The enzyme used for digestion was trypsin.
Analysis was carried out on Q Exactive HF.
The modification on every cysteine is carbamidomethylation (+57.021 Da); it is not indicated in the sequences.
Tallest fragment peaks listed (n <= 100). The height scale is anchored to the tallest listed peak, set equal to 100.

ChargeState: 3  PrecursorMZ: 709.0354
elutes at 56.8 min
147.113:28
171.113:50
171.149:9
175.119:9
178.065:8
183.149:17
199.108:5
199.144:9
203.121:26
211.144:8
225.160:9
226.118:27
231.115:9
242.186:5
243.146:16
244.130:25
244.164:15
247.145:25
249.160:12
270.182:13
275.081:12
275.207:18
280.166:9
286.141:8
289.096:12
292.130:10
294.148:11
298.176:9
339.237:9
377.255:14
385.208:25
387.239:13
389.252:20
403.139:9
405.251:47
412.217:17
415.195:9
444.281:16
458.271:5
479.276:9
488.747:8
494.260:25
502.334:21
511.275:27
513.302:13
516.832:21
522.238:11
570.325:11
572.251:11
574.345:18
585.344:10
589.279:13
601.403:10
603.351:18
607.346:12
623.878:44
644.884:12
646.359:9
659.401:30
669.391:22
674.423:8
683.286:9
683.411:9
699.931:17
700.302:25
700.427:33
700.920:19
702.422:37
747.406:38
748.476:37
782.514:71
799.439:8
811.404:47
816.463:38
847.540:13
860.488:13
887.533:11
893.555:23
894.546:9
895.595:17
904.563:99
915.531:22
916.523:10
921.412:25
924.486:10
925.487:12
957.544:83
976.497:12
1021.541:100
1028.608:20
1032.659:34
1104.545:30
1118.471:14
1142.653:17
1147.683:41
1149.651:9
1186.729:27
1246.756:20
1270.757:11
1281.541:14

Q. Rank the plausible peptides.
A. KIYPTVNCQPLGM[+15.9949]ISLM[+15.9949]K
Confidence in the match: 99%

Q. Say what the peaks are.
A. y1 147.11 | b2-NH3 225.16 | b2 242.19 | b4-NH3^2 243.15 | int(PTV-H2O) 280.17 | y2 294.15 | int(PTV) 298.18 | a3 377.26 | b3-H2O 387.24 | int(NCQ) 403.14 | b3 405.25 | int(PTVN) 412.22 | y9-CH4SO^2 479.28 | b8^2 488.75 | y4 494.26 | y9^2 511.28 | int(PTVNC) 572.25 | b5-H2O 585.34 | b5 603.35 | y5 607.35 | a6 674.42 | b6 702.42 | y7-CH4SO 747.41 | b7-NH3 799.44 | y7 811.40 | b7 816.46 | y8-CH4SO 860.49 | y8 924.49 | y9-CH4SO 957.54 | b8 976.50 | y9 1021.54 | b9 1104.55

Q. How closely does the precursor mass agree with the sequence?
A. Error in ppm: +2.9 (calculated m/z 709.0333).